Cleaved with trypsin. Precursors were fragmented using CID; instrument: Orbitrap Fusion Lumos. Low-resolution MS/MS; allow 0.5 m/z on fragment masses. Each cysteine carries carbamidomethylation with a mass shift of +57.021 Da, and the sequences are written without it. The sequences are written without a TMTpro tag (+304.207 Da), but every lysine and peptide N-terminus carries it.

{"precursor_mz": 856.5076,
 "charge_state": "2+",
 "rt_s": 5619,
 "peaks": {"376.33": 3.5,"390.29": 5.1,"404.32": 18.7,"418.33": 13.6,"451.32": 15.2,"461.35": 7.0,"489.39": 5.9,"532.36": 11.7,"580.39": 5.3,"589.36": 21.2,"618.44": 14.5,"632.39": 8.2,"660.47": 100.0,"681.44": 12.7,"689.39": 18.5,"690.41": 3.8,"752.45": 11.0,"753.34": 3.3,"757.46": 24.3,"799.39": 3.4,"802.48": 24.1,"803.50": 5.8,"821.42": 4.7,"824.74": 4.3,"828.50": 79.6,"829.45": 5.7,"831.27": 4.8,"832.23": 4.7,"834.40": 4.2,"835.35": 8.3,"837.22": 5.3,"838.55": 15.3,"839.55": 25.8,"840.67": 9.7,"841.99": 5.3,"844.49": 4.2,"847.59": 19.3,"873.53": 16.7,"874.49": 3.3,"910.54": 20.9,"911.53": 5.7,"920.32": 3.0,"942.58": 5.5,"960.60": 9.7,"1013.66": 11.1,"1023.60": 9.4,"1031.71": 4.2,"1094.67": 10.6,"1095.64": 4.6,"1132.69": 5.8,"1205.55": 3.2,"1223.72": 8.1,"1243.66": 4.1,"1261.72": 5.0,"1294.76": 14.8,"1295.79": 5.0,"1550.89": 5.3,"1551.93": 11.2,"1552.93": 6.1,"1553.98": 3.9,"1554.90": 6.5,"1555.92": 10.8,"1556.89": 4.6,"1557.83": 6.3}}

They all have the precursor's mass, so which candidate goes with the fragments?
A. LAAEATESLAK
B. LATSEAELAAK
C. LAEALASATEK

C.

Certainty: 99%
Matched peaks:
y1 451.32
y2 580.39
y3 681.44
y4 752.45
y5 839.55
y6 910.54
y7 1023.60
y8 1094.67
y9 1223.72
y10 1294.76
b1 418.33
b2 489.39
b3 618.44
b4 689.39
b5 802.48
b6 873.53
b7 960.60
b8 1031.71
b9 1132.69
b10 1261.72
y5-H2O 821.42
b7-H2O 942.58
b8-H2O 1013.66
b10-H2O 1243.66
a1 390.29
a2 461.35
parent-H2O^2 847.59
b4 iso1 690.41
y4 iso1 753.34
b5 iso1 803.50
y5 iso1 840.67
b6 iso1 874.49
y6 iso1 911.53
y8 iso1 1095.64
y10 iso1 1295.79